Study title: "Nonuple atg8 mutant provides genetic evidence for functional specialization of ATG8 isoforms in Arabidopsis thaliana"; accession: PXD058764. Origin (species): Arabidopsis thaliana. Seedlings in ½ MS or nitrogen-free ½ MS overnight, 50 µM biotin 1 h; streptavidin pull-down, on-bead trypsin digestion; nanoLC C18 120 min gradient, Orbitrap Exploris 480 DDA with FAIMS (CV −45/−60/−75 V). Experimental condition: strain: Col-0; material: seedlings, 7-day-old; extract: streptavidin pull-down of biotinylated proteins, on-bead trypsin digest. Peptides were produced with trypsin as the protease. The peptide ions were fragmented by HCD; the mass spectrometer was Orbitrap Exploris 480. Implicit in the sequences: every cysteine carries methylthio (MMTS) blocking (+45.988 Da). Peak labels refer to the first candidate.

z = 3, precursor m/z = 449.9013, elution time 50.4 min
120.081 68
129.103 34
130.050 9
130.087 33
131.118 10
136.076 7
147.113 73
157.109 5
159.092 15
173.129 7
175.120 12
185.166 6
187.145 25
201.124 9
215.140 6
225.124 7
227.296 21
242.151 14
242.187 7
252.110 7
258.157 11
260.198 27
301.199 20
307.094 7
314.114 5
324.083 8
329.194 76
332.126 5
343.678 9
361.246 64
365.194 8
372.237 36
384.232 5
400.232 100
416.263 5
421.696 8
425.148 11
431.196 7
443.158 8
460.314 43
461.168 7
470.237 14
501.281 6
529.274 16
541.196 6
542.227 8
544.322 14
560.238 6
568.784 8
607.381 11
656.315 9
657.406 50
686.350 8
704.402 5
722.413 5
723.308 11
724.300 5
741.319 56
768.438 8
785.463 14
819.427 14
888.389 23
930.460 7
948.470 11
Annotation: 120.081 -> immonium F | 129.103 -> y1-H2O | 130.087 -> y1-NH3 | 147.113 -> y1 | 173.129 -> VT-CO internal | 187.145 -> TL-CO internal | 201.124 -> VT internal | 215.140 -> TL internal | 242.187 -> y2-H2O | 258.157 -> b2 | 260.198 -> y2 | 301.199 -> a3 | 329.194 -> b3 | 361.246 -> y3 | 372.237 -> a4 | 400.232 -> b4 | 460.314 -> y4 | 501.281 -> a5 | 529.274 -> b5 | 607.381 -> y5 | 704.402 -> y6-H2O | 722.413 -> y6 | 723.308 -> b7-H2O | 741.319 -> b7 | 819.427 -> y7 | 888.389 -> b8 | 930.460 -> y8-H2O | 948.470 -> y8
Putative peptide: RTAAEN(-nh3)DFVTLK
Estimated confidence: 0.90
Formula: C59H94N16O20 | Monoisotopic mass: 1346.6830 Da | Intensity explained: 69% | Bond coverage: 10 of 11 | Protein match: Keratin, type II cytoskeletal 2 epidermal (KRT2, P35908) | Position in protein: 275-286 | Order taken from the database: R1-T2